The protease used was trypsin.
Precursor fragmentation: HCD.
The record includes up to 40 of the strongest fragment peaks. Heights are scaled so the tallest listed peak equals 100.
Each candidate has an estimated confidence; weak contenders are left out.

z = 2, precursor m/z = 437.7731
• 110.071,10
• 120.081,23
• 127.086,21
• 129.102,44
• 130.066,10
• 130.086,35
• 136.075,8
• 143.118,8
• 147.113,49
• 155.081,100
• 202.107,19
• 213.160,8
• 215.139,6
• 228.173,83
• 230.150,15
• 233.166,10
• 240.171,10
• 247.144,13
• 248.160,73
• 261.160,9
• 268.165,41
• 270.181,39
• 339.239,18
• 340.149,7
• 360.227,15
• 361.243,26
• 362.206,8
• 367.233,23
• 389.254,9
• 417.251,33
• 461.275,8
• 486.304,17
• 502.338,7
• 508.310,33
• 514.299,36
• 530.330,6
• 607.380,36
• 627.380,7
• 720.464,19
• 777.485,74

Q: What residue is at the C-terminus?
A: Lysine, K.

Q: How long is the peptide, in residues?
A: 8 amino acid residues.

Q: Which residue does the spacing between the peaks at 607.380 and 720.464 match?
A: Observed difference: 113.084. Matching residue: leucine or isoleucine (L/I). Residue mass: 113.084.

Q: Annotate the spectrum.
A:
| m/z | ion |
|---|---|
| 147.11 | y1 +K |
| 248.16 | y2 +T |
| 361.24 | y3 +I |
| 508.31 | y4 +F |
| 607.38 | y5 +V |
| 720.46 | y6 +I |
| 777.49 | y7 +G |
| 155.08 | b2 +PG |
| 268.17 | b3 +I |
| 367.23 | b4 +V |
| 514.30 | b5 +F |
| 627.38 | b6 +I |
| 129.10 | y1-H2O |
| 130.09 | y1-NH3 |
| 230.15 | y2-H2O |
| 127.09 | a2 |
| 240.17 | a3 |
| 339.24 | a4 |
| 486.30 | a5 |
| 213.16 | int IV |
| 215.14 | int IT |
| 233.17 | int FI-CO |
| 247.14 | int VF |
| 261.16 | int FI |
| 270.18 | int GIV |
| 360.23 | int IVF |
| 362.21 | int FIT |
| 417.25 | int GIVF |
| 461.28 | int VFIT |
| 120.08 | imm(F) |

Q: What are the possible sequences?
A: PGIVFITK (0.98)

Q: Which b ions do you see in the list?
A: b2, b3, b4, b5 and b6.

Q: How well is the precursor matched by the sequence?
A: Error -0.8 ppm vs. calculated m/z 437.7735.

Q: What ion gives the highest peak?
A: The peak at m/z 155.081 comes from b2, that is, the first 2 residues (PG), charge 1+.